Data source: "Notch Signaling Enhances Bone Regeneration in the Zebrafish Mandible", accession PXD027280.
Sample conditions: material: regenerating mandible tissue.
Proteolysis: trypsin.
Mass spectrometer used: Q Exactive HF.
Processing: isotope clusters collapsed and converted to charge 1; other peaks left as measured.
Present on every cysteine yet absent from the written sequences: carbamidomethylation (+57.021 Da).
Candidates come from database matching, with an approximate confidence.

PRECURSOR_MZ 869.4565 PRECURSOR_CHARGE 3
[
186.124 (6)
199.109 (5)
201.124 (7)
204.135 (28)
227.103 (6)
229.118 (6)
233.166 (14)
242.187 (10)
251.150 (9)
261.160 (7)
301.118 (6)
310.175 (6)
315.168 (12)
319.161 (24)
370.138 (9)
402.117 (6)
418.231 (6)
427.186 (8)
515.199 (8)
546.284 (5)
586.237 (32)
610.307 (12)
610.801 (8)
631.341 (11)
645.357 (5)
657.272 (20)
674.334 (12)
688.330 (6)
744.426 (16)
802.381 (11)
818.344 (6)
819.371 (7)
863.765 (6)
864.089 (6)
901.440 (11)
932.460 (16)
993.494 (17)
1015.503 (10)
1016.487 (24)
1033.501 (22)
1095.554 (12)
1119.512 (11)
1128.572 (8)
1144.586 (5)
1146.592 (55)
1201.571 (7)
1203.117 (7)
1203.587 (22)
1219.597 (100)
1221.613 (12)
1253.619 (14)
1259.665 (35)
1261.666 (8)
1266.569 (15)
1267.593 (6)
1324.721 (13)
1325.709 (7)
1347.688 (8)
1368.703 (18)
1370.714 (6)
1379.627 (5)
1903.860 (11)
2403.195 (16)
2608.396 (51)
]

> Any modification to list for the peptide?
Modified: yes (deamidation on N21).

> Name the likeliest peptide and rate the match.
KGEPFEMLTIIKPEGYQVQVN[Deamidated]GK, 0.99

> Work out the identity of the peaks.
1219.597: y11; 1146.592: b10; 1259.665: b11; 204.135: y2; 1016.487: b9-17; 319.161: y3; 1033.501: b9; 993.494: y9; 2403.195: b21; 932.460: b8; 610.307: y11^2; 315.168: b3; 1221.613: b22-18^2; 1015.503: b9-18; 242.187: internal-IK; 1347.688: y12; 1128.572: b10-18; 819.371: b7; 1201.571: y11-18; 688.330: b6; 1370.714: b12-17; 863.765: parent-17^3; 418.231: y4; 186.124: b2; 227.103: internal-EP; 546.284: y5; 645.357: y6; 1144.586: b20^2; 199.109: internal-EP-28